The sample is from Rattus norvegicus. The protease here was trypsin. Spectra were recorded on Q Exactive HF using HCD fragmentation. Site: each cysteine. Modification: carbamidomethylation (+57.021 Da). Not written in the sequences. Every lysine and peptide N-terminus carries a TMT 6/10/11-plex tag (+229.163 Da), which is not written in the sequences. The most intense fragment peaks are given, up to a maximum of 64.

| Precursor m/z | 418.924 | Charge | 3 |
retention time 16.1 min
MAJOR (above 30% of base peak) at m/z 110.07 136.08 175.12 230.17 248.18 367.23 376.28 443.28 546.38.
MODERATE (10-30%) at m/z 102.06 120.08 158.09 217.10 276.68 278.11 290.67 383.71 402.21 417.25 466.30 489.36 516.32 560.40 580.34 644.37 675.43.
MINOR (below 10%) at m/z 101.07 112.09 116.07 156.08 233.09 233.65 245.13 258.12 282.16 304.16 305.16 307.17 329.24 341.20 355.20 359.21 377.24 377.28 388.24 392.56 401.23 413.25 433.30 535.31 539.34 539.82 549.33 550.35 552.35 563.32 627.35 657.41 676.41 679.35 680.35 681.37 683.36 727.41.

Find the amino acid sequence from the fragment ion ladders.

In neutral form, the 3+ precursor at m/z 418.924 has a mass of 1253.750 Da.

Stepping through the y ions from the C-terminus, beginning from water plus a proton (19.018):
y1 376.28: +357.26 = K(+229.16)
y2 489.36: +113.08 = L/I
y3 546.38: +57.02 = G
y4 675.43: +129.05 = E
Final y -> MH+: 579.33 = an unread stretch

b series, read from the N-terminus, beginning at a proton (1.007):
b1 329.24: +328.23 = V with the terminal +229.16
b2 443.28: +114.04 = N
b3 580.34: +137.06 = H

We match the spectrum to VNHEGIK, calculated mass 1253.750 Da. These steps cannot tell L from I.

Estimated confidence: confident, 99%
Assigned peaks: 110.07 -> Imm-H, 376.28 -> y1, 230.17 -> tag ion, 546.38 -> y3, 443.28 -> b2, 489.36 -> y2, 290.67 -> b3++, 102.06 -> Imm-E, 580.34 -> b3, 383.71 -> b5++, 675.43 -> y4, 552.35 -> a3, 355.20 -> b4++, 329.24 -> b1, 282.16 -> b3-NH3++, 563.32 -> b3-NH3, 413.25 -> parent-NH3+++, 657.41 -> y4-H2O